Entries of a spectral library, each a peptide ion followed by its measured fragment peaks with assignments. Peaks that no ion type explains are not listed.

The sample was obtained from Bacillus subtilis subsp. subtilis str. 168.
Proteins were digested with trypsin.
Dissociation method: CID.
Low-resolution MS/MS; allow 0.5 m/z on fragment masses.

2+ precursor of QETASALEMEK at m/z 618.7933
609.70 -- 100 parent-H2O++
807.44 -- 15 y7+
720.39 -- 8 y6+
536.18 -- 8 y4+
649.38 -- 7 y5+
979.58 -- 5 y9+
413.18 -- 5 b4-NH3+
342.21 -- 5 b3-NH3+
684.28 -- 3 b7-NH3+
878.54 -- 3 y8+
258.12 -- 3 b2+
407.28 -- 3 y3+
Assignment confidence: very strong

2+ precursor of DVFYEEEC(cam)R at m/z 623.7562
516.79 -- 100 y7++
885.42 -- 76 y6+
614.60 -- 67 parent-H2O++
722.38 -- 64 y5+
1032.51 -- 58 y7+
593.30 -- 29 y4+
362.19 -- 23 b3+
525.35 -- 22 b4+
654.48 -- 13 b5+
317.16 -- 13 y2-H2O+
464.33 -- 11 y3+
Assignment confidence: very strong

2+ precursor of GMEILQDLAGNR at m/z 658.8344
773.48 -- 100 y7+
886.53 -- 76 y8+
971.63 -- 75 b9+
650.20 -- 74 parent-H2O++
645.36 -- 61 y6+
346.23 -- 58 y3+
900.49 -- 48 b8+
417.25 -- 43 y4+
544.26 -- 38 b5+
530.31 -- 27 y5+
999.71 -- 23 y9+
516.35 -- 21 a5+
431.31 -- 20 b4+
318.13 -- 16 b3+
545.14 -- 15 b5+ iso1
756.42 -- 12 y7-NH3+
Assignment confidence: very strong